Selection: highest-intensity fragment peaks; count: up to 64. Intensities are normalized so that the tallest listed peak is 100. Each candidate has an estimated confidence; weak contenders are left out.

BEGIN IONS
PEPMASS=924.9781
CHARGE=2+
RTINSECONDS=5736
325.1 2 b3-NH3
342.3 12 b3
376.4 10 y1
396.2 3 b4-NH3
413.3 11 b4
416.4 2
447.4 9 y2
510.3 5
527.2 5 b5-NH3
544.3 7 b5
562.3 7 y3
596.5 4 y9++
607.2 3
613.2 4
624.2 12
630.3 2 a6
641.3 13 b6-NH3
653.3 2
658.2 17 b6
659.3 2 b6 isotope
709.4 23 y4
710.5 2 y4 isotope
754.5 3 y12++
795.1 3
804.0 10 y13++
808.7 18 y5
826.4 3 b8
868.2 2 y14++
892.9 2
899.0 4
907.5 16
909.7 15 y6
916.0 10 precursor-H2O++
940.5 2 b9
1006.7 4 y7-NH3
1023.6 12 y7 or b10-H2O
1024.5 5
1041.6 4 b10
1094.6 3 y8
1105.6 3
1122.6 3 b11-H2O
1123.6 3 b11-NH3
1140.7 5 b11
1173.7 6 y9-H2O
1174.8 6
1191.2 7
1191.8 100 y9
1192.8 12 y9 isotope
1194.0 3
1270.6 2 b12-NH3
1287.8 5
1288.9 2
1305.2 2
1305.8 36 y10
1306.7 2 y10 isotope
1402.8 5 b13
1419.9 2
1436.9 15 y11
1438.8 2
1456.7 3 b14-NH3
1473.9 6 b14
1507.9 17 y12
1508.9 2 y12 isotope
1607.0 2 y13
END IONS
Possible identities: {"NQVAMNPANTVFDAK(+229.16)": "confident"}
PTMs: a TMT 6/10/11-plex tag on K15
Error: +0.7 ppm
Share of listed intensity explained: 83%
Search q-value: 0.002
From protein: Uncharacterized protein (PAPYR_829, A0ABQ8UW42)
Precursor neutral mass: 1847.942 Da
Residues whose order the peaks leave open: none

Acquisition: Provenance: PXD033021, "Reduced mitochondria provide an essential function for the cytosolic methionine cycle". The specimen is from Paratrimastix pyriformis. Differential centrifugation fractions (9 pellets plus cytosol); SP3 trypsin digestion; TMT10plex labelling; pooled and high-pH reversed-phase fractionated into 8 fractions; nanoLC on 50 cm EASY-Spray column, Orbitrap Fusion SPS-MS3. Experimental condition: material: cells; tmt channels: differential centrifugation subcellular fractions (LOPIT). Proteins were proteolysed with trypsin. Note that the data were acquired on Orbitrap Fusion with CID fragmentation. Expect fragment mass errors of up to 0.5 m/z.